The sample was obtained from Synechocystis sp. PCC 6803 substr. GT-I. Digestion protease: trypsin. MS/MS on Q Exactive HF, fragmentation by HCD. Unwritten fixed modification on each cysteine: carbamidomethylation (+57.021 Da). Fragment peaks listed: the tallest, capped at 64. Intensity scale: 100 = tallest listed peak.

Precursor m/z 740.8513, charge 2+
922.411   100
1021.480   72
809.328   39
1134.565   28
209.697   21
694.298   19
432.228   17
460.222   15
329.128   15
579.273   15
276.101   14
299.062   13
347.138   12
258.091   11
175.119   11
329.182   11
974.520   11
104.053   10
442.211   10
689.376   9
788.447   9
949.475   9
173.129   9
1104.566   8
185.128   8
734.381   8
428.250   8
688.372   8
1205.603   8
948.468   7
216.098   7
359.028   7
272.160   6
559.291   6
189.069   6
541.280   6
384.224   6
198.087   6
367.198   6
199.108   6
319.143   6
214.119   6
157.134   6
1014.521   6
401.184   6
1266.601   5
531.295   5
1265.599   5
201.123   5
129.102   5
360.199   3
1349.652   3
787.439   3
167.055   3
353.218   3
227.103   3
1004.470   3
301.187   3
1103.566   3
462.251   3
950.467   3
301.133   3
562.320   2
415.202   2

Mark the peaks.
mz,ion
104.053,Imm-M
157.134,internal AL-CO
175.119,y1
185.128,internal AL
189.069,b2
198.087,internal GSA-H2O
216.098,internal GSA
258.091,b3-H2O
272.160,internal SAL
276.101,b3
319.143,a4
329.128,b4-H2O
329.182,internal GSAL
347.138,b4
432.228,a5
442.211,b5-H2O
460.222,b5
531.295,a6
541.280,b6-H2O
559.291,b6
579.273,y5
694.298,y6
809.328,y7
922.411,y8
1021.480,y9
1134.565,y10
1205.603,y11
1349.652,y13

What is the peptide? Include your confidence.
MGSALVIDDSSTER
How sure: near certain
Close rivals: none

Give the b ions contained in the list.
b2, b3, b4, b5 and b6.

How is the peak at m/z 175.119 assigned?
The peak at m/z 175.119 belongs to y1, i.e. the last residue (R), charge 1+.

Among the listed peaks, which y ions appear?
y1, y5, y6, y7, y8, y9, y10, y11 and y13.